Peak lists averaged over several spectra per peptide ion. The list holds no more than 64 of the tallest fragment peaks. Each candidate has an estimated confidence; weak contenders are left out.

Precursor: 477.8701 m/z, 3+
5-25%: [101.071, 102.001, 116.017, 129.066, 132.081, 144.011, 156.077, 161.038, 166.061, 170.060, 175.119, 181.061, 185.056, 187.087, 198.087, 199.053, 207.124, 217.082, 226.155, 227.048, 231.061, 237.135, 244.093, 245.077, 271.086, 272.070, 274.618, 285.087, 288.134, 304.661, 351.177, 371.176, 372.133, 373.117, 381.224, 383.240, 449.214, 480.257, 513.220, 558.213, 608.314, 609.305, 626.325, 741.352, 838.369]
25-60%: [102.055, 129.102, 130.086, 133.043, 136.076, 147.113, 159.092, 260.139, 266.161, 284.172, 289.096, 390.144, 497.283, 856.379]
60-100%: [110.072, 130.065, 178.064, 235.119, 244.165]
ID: C(cam)QTWDDENVHK
Confidence in the match: 99%
Runners-up: nothing close
Mods: carbamidomethylation on C1
Molecular formula: C59H86N18O22S
Theoretical neutral mass: 1430.5885 Da
Share of listed intensity explained: 59%
Cleavages seen: 9 of 10
Interpreted peaks:
101.071: immonium Q
102.055: immonium E
110.072: immonium H
129.102: y1-H2O
130.086: y1-NH3
133.043: a1
147.113: y1
159.092: immonium W
217.082: int(DE-CO)
231.061: int(DD)
237.135: int(VH)
244.093: int(EN)
245.077: int(DE)
260.139: int(TW-CO)
266.161: y2-H2O
271.086: b2-H2O
272.070: b2-NH3
284.172: y2
288.134: int(TW)
289.096: b2
304.661: y5-H2O++
351.177: int(NVH)
371.176: y6++
372.133: b3-H2O
373.117: b3-NH3
383.240: y3
390.144: b3
480.257: y4-NH3
497.283: y4
513.220: y8-NH3++
558.213: b4-H2O
608.314: y5-H2O
609.305: y5-NH3
626.325: y5
741.352: y6
838.369: y7-H2O
856.379: y7

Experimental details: The sample originates from Escherichia coli. How were the ions fragmented? By HCD.